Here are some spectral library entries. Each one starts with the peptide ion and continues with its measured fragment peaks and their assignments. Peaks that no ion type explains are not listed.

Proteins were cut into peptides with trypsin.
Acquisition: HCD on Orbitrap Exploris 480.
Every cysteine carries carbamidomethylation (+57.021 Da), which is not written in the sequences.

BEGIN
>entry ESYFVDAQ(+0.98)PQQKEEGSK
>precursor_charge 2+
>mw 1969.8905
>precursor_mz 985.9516
120.081:0.26 imm F
129.102:0.06 y1-H2O
136.075:0.39 imm Y
147.112:0.05 y1
199.071:0.07 b2-H2O
217.082:0.09 b2
219.149:0.04 FV-CO internal
234.145:0.04 y2
247.144:0.03 FV internal
251.103:0.03 SY internal
283.144:0.07 YF-CO internal
291.166:0.13 y3
311.138:0.08 YF internal
354.176:0.05 PQQ internal
362.134:0.29 b3-H2O
362.170:0.06 FVD internal
380.144:0.30 b3
398.170:0.06 SYF internal
420.208:0.08 y4
482.271:0.07 PQQK internal
499.218:0.14 a4
509.202:0.15 b4-H2O
515.761:0.05 y9^2+
525.234:0.04 YFVD internal
527.213:0.17 b4
549.251:0.08 y5
580.276:0.03 y10^2+
598.288:0.04 a5
608.271:0.08 b5-H2O
611.314:0.03 PQQKE internal
615.801:0.04 y11^2+
626.283:0.05 b5
673.314:0.07 y12^2+
677.346:0.11 y6
722.849:0.08 y13^2+
740.356:0.06 PQQKEE internal
788.378:0.03 y7-NH3
794.331:0.04 b7-H2O
796.383:0.13 y14^2+
805.404:0.07 y7
812.343:0.05 b7
877.914:0.08 y15^2+
921.432:0.03 y16^2+
933.460:0.04 y8
941.383:0.04 b8
976.946:0.11 prec-H2O^2+
977.446:0.17 prec-NH3^2+
1012.505:0.05 y9-H2O
1030.514:1.00 y9
1141.548:0.07 y10-H2O
1159.557:0.19 y10
1230.594:0.28 y11
1327.611:0.05 y12-H2O
1328.604:0.06 y12-NH3
1345.621:0.57 y12
1444.688:0.27 y13
1591.758:0.08 y14
END
Posterior probability: 99%

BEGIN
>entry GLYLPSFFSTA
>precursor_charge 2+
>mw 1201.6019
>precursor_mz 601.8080
120.081:0.20 imm F
136.076:1.00 imm Y
143.118:0.18 a2
157.097:0.02 PS-CO internal
161.092:0.03 ST-CO internal
167.081:0.05 PS-H2O internal
171.112:0.06 b2
173.092:0.05 y2-H2O
185.092:0.07 PS internal
189.087:0.07 ST internal
191.102:0.16 y2
207.113:0.02 SF-CO internal
217.097:0.01 SF-H2O internal
235.108:0.03 SF internal
249.160:0.09 LY-CO internal
260.124:0.03 y3-H2O
267.149:0.03 FF-CO internal
277.155:0.04 LY internal
278.135:0.03 y3
295.143:0.03 FF internal
314.150:0.15 PSF-H2O internal
332.160:0.15 PSF internal
334.176:0.33 b3
364.165:0.02 SFF-H2O internal
382.175:0.03 SFF internal
407.193:0.01 y4-H2O
419.262:0.02 a4
425.202:0.02 y4
447.259:0.01 b4
479.230:0.08 PSFF internal
566.262:0.03 PSFFS internal
756.356:0.06 y7
778.414:0.02 b7
END
Posterior probability: 99%

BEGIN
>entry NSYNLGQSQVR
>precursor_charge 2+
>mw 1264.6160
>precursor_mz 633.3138
136.075:0.57 imm Y
174.087:0.23 a2
175.119:0.16 y1
184.071:0.05 b2-H2O
200.139:0.05 NL-CO internal
202.082:0.27 b2
223.107:0.10 SY-CO internal
228.134:0.04 NL internal
233.092:0.04 SY-H2O internal
250.119:0.02 YN-CO internal
251.103:0.03 SY internal
274.187:0.05 y2
278.113:0.12 YN internal
337.150:0.02 a3
347.134:0.12 b3-H2O
348.115:0.04 b3-NH3
365.145:0.22 b3
402.244:0.04 y3
462.161:0.06 b4-NH3
479.189:0.07 b4
489.277:0.20 y4
575.244:0.02 b5-NH3
592.272:0.08 b5
600.306:0.02 y5-NH3
617.336:0.15 y5
656.345:0.02 y6-H2O
657.331:0.05 y6-NH3
674.357:1.00 y6
787.441:0.39 y7
884.457:0.11 y8-NH3
901.483:0.60 y8
1047.520:0.04 y9-NH3
1064.546:0.23 y9
1151.580:0.02 y10
END
Posterior probability: 99%

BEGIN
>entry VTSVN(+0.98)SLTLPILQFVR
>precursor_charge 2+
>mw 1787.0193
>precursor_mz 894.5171
159.113:0.09 SV-CO internal
173.128:0.10 a2
175.119:0.06 y1
183.113:0.09 b2-H2O
187.108:0.04 SV internal
189.087:0.02 TS internal
201.123:0.14 b2
270.145:0.43 b3-H2O
274.187:0.03 y2
288.155:0.07 b3
298.139:0.03 N(+0.98)SL-H2O internal
302.135:0.04 SVN(+0.98) internal
316.150:0.02 N(+0.98)SL internal
359.228:0.06 a4
369.213:0.11 b4-H2O
387.223:0.02 b4
389.167:0.02 SVN(+0.98)S internal
403.182:0.03 TSVN(+0.98) internal
417.198:0.02 N(+0.98)SLT internal
421.255:0.06 y3
484.240:0.03 b5-H2O
502.249:0.02 b5
549.314:0.07 y4
571.271:0.03 b6-H2O
589.282:0.02 b6
662.401:0.07 y5
684.355:0.03 b7-H2O
750.939:0.03 y13^2+
775.479:0.03 y6
855.508:0.03 y7-NH3
872.534:1.00 y7
985.618:0.28 y8
1086.665:0.55 y9
1199.749:0.33 y10
1286.783:0.20 y11
1383.798:0.04 y12-H2O
1401.808:0.87 y12
1500.874:0.07 y13
1569.884:0.02 y14-H2O
1587.908:0.10 y14
END
Posterior probability: 99%